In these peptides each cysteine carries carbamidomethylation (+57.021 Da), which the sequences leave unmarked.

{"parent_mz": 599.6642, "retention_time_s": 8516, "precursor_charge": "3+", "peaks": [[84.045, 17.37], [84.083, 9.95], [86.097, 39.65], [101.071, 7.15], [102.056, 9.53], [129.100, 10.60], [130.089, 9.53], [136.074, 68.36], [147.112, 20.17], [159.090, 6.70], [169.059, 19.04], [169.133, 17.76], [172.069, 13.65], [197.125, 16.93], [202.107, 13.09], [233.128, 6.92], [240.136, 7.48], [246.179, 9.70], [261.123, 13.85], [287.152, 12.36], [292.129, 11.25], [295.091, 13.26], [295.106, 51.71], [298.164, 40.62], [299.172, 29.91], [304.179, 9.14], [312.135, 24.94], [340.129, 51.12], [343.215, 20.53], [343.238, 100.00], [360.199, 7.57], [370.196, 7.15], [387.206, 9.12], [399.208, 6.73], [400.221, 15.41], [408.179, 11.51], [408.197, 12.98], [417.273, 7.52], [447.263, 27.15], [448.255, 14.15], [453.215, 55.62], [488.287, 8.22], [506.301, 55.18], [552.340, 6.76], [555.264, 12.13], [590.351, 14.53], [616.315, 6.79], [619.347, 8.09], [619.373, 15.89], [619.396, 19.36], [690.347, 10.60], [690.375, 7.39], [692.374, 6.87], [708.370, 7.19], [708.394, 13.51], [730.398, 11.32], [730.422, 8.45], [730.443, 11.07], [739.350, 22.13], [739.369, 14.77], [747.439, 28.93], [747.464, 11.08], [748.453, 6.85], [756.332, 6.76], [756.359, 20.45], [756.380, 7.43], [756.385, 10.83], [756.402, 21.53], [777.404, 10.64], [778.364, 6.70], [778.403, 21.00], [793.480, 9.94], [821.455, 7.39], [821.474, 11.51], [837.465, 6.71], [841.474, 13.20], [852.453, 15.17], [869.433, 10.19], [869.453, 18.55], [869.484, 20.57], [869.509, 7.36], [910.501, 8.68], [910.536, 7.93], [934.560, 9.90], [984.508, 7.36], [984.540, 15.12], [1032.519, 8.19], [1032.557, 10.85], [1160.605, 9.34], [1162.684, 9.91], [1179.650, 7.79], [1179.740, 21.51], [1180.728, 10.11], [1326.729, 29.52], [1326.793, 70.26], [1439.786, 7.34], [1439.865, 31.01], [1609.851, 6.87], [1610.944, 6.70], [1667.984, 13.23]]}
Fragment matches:
m/z 84.045: immonium E-H2O
m/z 84.083: immonium K-NH3
m/z 86.097: immonium L/I
m/z 101.071: immonium Q
m/z 102.056: a1+
m/z 129.100: y1-H2O+
m/z 130.089: y1-NH3+
m/z 136.074: immonium Y
m/z 147.112: y1+
m/z 169.059: b2-H2O+
m/z 246.179: y2+
m/z 340.129: b4-H2O+
m/z 343.238: y3+
m/z 453.215: b5-H2O+
m/z 488.287: y4-H2O+
m/z 506.301: y4+
m/z 590.351: y9++
m/z 619.373: y5+
m/z 730.422: y6-NH3+
m/z 747.439: y6+
m/z 748.453: y6+ iso1
m/z 756.380: b7-H2O+
m/z 869.453: b8-H2O+
m/z 910.501: y7+
m/z 1032.519: b9-H2O+
m/z 1160.605: b10-H2O+
m/z 1162.684: y9-NH3+
m/z 1179.650: y9+
m/z 1326.729: y10+
m/z 1439.865: y11+
m/z 1610.944: y13+
m/z 1667.984: y14+
Best candidate: EGGNLFRLYQIYPVK
Probability correct: 0.99
Next best: none
Chemical formula: C85H129N21O22
Calculated monoisotopic mass: 1795.9621 Da
Error: +4.8 ppm
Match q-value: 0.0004
Taxon: Xenopus laevis
Precursor neutral mass: 1795.971 Da

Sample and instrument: This one is from Xenopus laevis. Proteome analysis of blastocoel fluid from Xenopus laevis embryos to identify secreted proteins, using sensitive nanoLC-MS/MS with miniaturized spray columns. Protease used: trypsin.